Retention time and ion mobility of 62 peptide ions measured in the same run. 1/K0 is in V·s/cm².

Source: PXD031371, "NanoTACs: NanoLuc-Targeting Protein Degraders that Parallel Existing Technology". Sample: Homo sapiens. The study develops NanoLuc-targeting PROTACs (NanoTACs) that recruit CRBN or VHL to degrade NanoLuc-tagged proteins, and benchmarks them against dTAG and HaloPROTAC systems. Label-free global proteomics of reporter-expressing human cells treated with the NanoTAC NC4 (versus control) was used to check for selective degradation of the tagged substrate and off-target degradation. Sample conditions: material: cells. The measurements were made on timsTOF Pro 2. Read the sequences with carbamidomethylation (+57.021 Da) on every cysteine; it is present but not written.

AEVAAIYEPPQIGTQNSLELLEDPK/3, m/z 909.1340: 101.4 min, 1/K0 1.112
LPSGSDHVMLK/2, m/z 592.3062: 44.1 min, 1/K0 0.894
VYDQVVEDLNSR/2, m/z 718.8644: 67.7 min, 1/K0 0.981
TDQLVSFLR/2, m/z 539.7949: 81.8 min, 1/K0 0.852
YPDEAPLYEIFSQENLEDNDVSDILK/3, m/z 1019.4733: 113.1 min, 1/K0 1.020
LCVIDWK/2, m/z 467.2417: 72.6 min, 1/K0 0.776
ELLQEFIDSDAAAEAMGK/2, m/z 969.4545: 101.8 min, 1/K0 1.141
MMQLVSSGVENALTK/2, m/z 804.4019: 85.8 min, 1/K0 1.039
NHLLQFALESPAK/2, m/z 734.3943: 74.4 min, 1/K0 1.010
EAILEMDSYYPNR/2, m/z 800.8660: 83.0 min, 1/K0 1.015
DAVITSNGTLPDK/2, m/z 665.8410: 54.9 min, 1/K0 0.938
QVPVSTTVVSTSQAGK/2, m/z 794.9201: 52.0 min, 1/K0 1.001
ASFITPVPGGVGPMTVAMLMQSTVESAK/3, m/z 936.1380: 115.5 min, 1/K0 1.042
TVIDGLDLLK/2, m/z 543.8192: 92.5 min, 1/K0 0.875
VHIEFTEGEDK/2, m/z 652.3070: 48.5 min, 1/K0 0.922
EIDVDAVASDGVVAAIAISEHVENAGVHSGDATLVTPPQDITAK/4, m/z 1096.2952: 112.4 min, 1/K0 1.138
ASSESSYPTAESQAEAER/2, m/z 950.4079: 43.9 min, 1/K0 1.060
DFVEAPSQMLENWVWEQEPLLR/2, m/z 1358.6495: 117.4 min, 1/K0 1.324
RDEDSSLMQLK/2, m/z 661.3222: 49.4 min, 1/K0 0.941
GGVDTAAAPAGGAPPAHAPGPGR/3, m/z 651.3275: 45.2 min, 1/K0 0.819
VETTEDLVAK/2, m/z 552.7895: 45.1 min, 1/K0 0.852
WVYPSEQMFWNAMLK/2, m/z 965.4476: 109.9 min, 1/K0 1.133
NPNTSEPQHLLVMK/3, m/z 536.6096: 55.3 min, 1/K0 0.814
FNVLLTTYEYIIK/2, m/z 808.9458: 109.9 min, 1/K0 1.088
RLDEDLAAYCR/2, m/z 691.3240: 55.6 min, 1/K0 0.961
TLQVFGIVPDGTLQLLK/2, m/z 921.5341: 109.8 min, 1/K0 1.157
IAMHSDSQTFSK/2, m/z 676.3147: 37.7 min, 1/K0 0.942
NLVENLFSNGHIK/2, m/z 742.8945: 83.1 min, 1/K0 1.025
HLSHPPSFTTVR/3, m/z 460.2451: 41.5 min, 1/K0 0.806
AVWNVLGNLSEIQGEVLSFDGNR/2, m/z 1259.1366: 115.4 min, 1/K0 1.281
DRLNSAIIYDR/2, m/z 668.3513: 55.6 min, 1/K0 0.954
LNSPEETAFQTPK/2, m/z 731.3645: 58.2 min, 1/K0 1.009
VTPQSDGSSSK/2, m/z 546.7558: 11.1 min, 1/K0 0.818
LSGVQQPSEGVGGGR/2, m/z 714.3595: 43.2 min, 1/K0 0.927
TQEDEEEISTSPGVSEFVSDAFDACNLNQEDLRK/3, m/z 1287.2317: 100.2 min, 1/K0 1.157
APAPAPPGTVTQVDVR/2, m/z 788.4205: 59.7 min, 1/K0 1.021
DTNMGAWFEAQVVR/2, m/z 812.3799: 98.2 min, 1/K0 1.023
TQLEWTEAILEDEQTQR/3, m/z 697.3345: 94.5 min, 1/K0 0.928
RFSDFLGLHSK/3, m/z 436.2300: 62.3 min, 1/K0 0.761
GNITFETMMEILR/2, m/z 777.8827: 109.7 min, 1/K0 1.006
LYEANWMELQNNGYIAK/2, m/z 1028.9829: 92.6 min, 1/K0 1.164
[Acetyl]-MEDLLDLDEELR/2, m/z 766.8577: 114.8 min, 1/K0 1.042
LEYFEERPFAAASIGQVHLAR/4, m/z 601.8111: 89.0 min, 1/K0 0.910
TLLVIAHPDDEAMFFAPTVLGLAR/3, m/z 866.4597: 110.9 min, 1/K0 1.128
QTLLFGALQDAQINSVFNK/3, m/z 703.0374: 106.9 min, 1/K0 0.940
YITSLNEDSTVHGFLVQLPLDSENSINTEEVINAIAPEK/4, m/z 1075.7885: 111.5 min, 1/K0 1.112
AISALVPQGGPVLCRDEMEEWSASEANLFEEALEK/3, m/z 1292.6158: 112.1 min, 1/K0 1.155
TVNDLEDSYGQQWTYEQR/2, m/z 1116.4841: 79.5 min, 1/K0 1.120
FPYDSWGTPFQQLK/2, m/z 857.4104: 98.0 min, 1/K0 1.048
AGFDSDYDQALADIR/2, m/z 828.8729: 89.9 min, 1/K0 1.043
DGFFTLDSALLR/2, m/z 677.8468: 106.6 min, 1/K0 0.960
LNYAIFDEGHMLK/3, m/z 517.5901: 83.7 min, 1/K0 0.831
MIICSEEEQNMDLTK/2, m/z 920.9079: 72.2 min, 1/K0 1.087
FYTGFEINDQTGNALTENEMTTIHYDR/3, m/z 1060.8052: 95.1 min, 1/K0 1.049
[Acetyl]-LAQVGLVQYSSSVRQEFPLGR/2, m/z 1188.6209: 95.2 min, 1/K0 1.383
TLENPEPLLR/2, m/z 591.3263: 65.4 min, 1/K0 0.892
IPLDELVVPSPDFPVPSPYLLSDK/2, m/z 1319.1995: 113.0 min, 1/K0 1.324
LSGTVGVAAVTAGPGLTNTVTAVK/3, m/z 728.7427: 87.8 min, 1/K0 0.984
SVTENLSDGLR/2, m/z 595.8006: 55.5 min, 1/K0 0.890
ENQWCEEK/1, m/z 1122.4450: 34.4 min, 1/K0 1.472
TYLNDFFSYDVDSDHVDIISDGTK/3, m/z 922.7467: 103.1 min, 1/K0 0.995
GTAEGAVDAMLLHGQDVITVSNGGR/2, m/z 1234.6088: 93.9 min, 1/K0 1.381